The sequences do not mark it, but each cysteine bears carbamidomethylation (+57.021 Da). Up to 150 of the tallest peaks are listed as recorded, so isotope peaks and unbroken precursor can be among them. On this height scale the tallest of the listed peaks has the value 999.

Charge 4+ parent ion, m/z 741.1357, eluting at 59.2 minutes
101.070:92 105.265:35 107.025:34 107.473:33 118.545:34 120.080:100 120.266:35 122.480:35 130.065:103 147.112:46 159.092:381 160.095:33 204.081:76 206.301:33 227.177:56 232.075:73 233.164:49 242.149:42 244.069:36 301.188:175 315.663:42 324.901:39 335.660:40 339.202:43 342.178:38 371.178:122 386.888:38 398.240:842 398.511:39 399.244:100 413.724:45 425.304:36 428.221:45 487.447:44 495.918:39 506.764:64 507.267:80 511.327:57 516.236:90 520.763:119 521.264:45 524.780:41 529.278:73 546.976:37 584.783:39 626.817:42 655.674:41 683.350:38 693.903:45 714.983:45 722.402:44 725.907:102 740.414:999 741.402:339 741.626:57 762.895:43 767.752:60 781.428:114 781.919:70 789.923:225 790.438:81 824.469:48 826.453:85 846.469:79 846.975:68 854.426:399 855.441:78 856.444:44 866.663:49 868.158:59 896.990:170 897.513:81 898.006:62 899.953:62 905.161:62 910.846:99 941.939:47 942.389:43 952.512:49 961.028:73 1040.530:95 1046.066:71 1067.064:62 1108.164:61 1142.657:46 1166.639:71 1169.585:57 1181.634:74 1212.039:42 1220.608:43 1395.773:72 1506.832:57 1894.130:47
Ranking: {"ACQRPQLWQTIQTQGHFQLQLPPGK via the M+1 peak": "very likely"}
Elemental formula: C132H206N40O36S
Matched intensity: 44%
Protein match: Thyroglobulin (TG, P01266)
Location: 1280-1304
Organism: Homo sapiens
Measured neutral mass: 2960.514 Da (M+1 peak)
Ion assignments: imm Q (101.070), imm F (120.080), y1 (147.112), imm W (159.092), imm W iso1 (160.095), a2 (204.081), b2 (232.075), internal QL (242.149), y3 (301.188), internal PQL (339.202), b6++ (371.178), y4 (398.240), y4 iso1 (399.244), y5 (511.327), b4 (516.236), b8++ (520.763), b8++ iso1 (521.264), internal LWQT (529.278), b9++ (584.783), b11-NH3++ (683.350), y13++ (725.907), y14++ (789.923), y15++ (846.469), y15++ iso1 (846.975), b7 (854.426), y16++ (896.990), y17-NH3++ (952.512), y17++ (961.028)

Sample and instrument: The sample derives from Homo sapiens. The sample was digested using trypsin. Peptide fragmentation: HCD.